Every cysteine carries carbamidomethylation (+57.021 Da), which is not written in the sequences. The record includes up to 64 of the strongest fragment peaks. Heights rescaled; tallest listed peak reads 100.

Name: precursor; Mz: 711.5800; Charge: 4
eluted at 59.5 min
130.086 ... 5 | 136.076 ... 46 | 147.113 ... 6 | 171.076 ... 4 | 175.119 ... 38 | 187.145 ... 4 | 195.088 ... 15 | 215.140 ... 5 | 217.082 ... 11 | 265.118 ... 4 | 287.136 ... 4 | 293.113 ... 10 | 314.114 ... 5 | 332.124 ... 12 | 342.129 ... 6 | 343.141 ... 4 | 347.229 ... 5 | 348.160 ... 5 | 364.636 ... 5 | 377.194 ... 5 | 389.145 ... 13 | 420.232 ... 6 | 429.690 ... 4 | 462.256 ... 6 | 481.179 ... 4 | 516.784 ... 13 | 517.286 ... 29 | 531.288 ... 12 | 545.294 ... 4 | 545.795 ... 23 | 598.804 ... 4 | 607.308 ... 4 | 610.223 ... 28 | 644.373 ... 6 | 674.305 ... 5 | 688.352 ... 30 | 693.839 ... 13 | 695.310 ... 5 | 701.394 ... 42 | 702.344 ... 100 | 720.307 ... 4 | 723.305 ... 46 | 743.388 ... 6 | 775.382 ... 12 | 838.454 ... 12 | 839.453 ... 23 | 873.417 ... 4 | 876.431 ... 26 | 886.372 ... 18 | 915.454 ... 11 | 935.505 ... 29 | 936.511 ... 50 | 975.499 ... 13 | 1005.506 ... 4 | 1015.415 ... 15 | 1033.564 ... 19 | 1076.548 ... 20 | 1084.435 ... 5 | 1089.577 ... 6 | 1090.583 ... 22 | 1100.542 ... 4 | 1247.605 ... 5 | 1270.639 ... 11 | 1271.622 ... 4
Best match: GGNDHEIYESEQTIGHTVTSPEDTVK
Confidence in the match: confident, 99%
Formula: C119H183N33O48; Calculated mass: 2842.2893 Da; Precursor mass error: +0.6 ppm; Explained intensity: 34%; Cleavages seen: 15 of 25; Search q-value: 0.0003; From protein: Phosphomannomutase (KK1_019007, A0A151TBI5); Taxon: Cajanus cajan
Peak identities:
130.086 ... 5 [y1-NH3] | 136.076 ... 46 [imm(Y)] | 147.113 ... 6 [y1] | 171.076 ... 4 [unassigned] | 175.119 ... 38 [unassigned] | 187.145 ... 4 [unassigned] | 195.088 ... 15 [unassigned] | 215.140 ... 5 [unassigned] | 217.082 ... 11 [unassigned] | 265.118 ... 4 [unassigned] | 287.136 ... 4 [unassigned] | 293.113 ... 10 [unassigned] | 314.114 ... 5 [unassigned] | 332.124 ... 12 [unassigned] | 342.129 ... 6 [PED internal] | 343.141 ... 4 [unassigned] | 347.229 ... 5 [y3] | 348.160 ... 5 [unassigned] | 364.636 ... 5 [unassigned] | 377.194 ... 5 [unassigned] | 389.145 ... 13 [unassigned] | 420.232 ... 6 [unassigned] | 429.690 ... 4 [unassigned] | 462.256 ... 6 [y4] | 481.179 ... 4 [b5] | 516.784 ... 13 [unassigned] | 517.286 ... 29 [unassigned] | 531.288 ... 12 [unassigned] | 545.294 ... 4 [unassigned] | 545.795 ... 23 [unassigned] | 598.804 ... 4 [unassigned] | 607.308 ... 4 [y11^2+] | 610.223 ... 28 [b6] | 644.373 ... 6 [unassigned] | 674.305 ... 5 [unassigned] | 688.352 ... 30 [y6] | 693.839 ... 13 [unassigned] | 695.310 ... 5 [a7] | 701.394 ... 42 [unassigned] | 702.344 ... 100 [unassigned] | 720.307 ... 4 [unassigned] | 723.305 ... 46 [b7] | 743.388 ... 6 [unassigned] | 775.382 ... 12 [y7] | 838.454 ... 12 [unassigned] | 839.453 ... 23 [unassigned] | 873.417 ... 4 [unassigned] | 876.431 ... 26 [y8] | 886.372 ... 18 [b8] | 915.454 ... 11 [unassigned] | 935.505 ... 29 [unassigned] | 936.511 ... 50 [unassigned] | 975.499 ... 13 [y9] | 1005.506 ... 4 [unassigned] | 1015.415 ... 15 [b9] | 1033.564 ... 19 [unassigned] | 1076.548 ... 20 [y10] | 1084.435 ... 5 [b10-H2O] | 1089.577 ... 6 [unassigned] | 1090.583 ... 22 [unassigned] | 1100.542 ... 4 [unassigned] | 1247.605 ... 5 [unassigned] | 1270.639 ... 11 [y12] | 1271.622 ... 4 [unassigned]

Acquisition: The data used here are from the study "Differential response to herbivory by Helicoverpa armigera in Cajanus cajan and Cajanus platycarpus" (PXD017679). The origin of the sample is Cajanus cajan. The sample: material: leaf. The peptides result from digestion with trypsin. Mass spectrometer: Q Exactive HF.